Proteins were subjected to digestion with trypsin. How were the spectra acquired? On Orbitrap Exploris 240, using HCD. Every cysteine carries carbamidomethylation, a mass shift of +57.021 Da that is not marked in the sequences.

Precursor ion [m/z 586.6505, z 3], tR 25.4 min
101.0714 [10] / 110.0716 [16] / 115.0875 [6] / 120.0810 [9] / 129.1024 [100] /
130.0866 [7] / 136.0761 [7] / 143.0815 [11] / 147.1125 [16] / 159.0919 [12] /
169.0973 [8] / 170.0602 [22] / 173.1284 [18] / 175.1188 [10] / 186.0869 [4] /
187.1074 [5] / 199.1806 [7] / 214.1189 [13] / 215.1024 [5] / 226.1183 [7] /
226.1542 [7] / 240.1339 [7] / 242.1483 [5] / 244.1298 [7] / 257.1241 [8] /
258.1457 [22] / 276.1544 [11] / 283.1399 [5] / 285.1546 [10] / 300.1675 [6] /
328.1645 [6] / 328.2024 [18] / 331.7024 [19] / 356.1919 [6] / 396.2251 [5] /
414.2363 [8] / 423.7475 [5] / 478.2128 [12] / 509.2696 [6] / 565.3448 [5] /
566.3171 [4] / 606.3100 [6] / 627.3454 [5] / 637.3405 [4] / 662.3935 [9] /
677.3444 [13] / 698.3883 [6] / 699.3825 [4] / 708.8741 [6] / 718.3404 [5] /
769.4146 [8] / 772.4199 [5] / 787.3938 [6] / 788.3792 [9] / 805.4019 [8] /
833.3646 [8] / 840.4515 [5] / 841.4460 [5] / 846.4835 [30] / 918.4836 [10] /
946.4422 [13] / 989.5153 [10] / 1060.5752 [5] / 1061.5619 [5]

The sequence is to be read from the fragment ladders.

A neutral mass of 1756.930 Da follows from the precursor at m/z 586.6505 with charge 3+.

Beginning at water plus a proton (19.018), read the y ions from the C-terminus:
y1 147.1125: +128.0947 = K
y2 276.1544: +129.0419 = E
y4 478.2128: +202.0584 = a gap (could be A + M, or D + S, in either order)
y5 606.3100: +128.0972 = K
y6 677.3444: +71.0344 = A
y7 805.4019: +128.0575 = Q
y8 918.4836: +113.0817 = L/I
y9 989.5153: +71.0317 = A
Mass difference, last y ion to MH+: 768.42 = an unresolved gap

b series, read from the N-terminus, beginning at a proton (1.007):
b2 215.1024: +214.0951 = a gap (could be D + V, in either order)
b4 414.2363: +199.1339 = a gap (could be A + K, in either order)
b? 627.3454: +213.1091 = a gap (could be G + R, or N + V, in either order)
b? 698.3883: +71.0429 = A
b? 769.4146: +71.0263 = A
b? 840.4515: +71.0369 = A

What the steps support is [gap 214.0951][gap 199.1339][gap 213.1091]AAALQAK[gap 202.0584]EK; they leave the rest open. Read L as L or I.

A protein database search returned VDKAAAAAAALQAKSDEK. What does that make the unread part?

VD accounts for the 214.0951 gap (calc. 214.095).
KA accounts for the 199.1339 gap (calc. 199.132).
AAA accounts for the 213.1091 gap (calc. 213.111).
SD accounts for the 202.0584 gap (calc. 202.059).
Whole peptide: calculated 1756.932 Da, measured 1756.930.

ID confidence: very high, 99%
Peak assignments: 101.0714 imm Q; 129.1024 y1-H2O; 130.0866 y1-NH3; 147.1125 y1; 187.1074 a2; 214.1189 int(AAA); 215.1024 b2; 258.1457 y2-H2O; 276.1544 y2; 285.1546 int(AAAA); 396.2251 b4-H2O; 414.2363 b4; 478.2128 y4; 606.3100 y5; 627.3454 b7; 637.3405 y13++; 677.3444 y6; 698.3883 b8; 699.3825 y15-H2O++; 769.4146 b9; 772.4199 y16++; 787.3938 y7-H2O; 788.3792 y7-NH3; 805.4019 y7; 840.4515 b10; 918.4836 y8; 989.5153 y9; 1060.5752 y10